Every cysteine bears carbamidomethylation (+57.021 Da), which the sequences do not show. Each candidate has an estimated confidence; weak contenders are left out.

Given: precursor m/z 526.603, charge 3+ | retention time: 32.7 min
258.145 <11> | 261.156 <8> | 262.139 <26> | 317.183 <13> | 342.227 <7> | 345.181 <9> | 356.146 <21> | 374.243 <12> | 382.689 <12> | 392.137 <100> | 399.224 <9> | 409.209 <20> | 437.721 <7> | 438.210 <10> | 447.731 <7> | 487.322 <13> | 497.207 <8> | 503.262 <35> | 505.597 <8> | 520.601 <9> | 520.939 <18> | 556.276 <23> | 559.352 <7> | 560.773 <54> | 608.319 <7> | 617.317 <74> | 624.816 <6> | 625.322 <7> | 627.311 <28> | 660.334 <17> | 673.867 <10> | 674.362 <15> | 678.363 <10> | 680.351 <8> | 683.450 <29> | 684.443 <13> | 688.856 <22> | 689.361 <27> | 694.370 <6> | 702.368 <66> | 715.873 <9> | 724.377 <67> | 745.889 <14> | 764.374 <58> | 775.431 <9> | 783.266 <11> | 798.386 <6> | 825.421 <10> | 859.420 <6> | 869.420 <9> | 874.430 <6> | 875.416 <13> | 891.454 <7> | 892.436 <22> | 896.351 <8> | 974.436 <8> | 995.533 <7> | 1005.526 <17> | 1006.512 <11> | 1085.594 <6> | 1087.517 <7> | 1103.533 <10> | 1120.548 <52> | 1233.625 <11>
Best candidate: SSGLLDLQHAFFDK - very strong
Share of listed intensity explained: 53% | Backbone bonds with an ion: 12 of 13 | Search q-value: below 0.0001 | From protein: Long-chain-fatty-acid--CoA ligase (MXAN_2536, Q1D9B8) | Organism: Myxococcus xanthus | Neutral mass: 1576.787 Da | Residues the ladder does not order: D13-K14
Fragment annotation: 258.145: int(SGL), 262.139: y2, 317.183: a4, 345.181: b4, 382.689: y6^2, 399.224: int(GLLD), 409.209: y3, 437.721: y7-H2O^2, 438.210: y7-NH3^2, 503.262: y8^2, 520.601: p-H2O^3, 556.276: y4, 560.773: y9^2, 608.319: y10-H2O^2, 617.317: y10^2, 627.311: y5, 673.867: y11^2, 702.368: y12^2, 745.889: y13^2, 764.374: y6, 874.430: y7-H2O, 875.416: y7-NH3, 892.436: y7, 1005.526: y8, 1103.533: y9-NH3, 1120.548: y9, 1233.625: y10

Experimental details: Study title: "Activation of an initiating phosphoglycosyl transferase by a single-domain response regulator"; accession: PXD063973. Origin (species): Myxococcus xanthus DK 1622. Sample conditions: strain: DK1622 background; material: cells. Digestion: trypsin. Instrument: Orbitrap Exploris 480 (fragmentation by HCD).